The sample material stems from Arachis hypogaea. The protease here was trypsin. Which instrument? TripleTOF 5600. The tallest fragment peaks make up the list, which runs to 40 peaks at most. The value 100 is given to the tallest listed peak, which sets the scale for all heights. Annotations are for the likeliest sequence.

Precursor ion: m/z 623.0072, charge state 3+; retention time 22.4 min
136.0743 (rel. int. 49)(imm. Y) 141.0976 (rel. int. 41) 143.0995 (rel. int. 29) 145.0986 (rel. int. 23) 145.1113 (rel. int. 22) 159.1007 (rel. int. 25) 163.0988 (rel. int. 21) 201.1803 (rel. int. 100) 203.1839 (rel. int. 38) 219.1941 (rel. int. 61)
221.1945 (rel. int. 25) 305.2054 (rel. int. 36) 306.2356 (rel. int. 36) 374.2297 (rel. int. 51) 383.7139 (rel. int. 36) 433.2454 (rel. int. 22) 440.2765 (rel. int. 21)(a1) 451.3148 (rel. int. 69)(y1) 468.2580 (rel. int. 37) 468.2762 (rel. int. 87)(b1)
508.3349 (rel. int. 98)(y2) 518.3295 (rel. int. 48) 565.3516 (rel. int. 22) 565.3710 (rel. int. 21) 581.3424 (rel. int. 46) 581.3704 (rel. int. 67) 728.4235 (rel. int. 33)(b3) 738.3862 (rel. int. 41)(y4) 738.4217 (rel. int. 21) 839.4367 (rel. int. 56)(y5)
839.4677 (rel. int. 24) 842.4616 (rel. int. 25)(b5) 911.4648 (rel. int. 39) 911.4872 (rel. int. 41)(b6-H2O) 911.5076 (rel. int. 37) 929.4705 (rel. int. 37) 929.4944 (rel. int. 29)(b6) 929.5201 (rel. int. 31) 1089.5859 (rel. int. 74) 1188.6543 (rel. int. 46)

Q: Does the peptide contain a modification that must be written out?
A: Yes, the peptide is modified: an iTRAQ 8-plex tag on the N-terminus and an iTRAQ 8-plex tag on K12.

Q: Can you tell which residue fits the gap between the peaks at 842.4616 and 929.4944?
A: The difference is 87.0328, which corresponds to serine (S), residue mass 87.0320.

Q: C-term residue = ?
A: K, that is, lysine.

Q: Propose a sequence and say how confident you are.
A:
1. [iTRAQ8plex]-YLFGGSVTDDGK[iTRAQ8plex] (very high)

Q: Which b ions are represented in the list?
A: b1, b3, b5 and b6.

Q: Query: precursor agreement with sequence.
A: The calculated m/z equals 623.0068; accordingly, the error equals +0.7 ppm.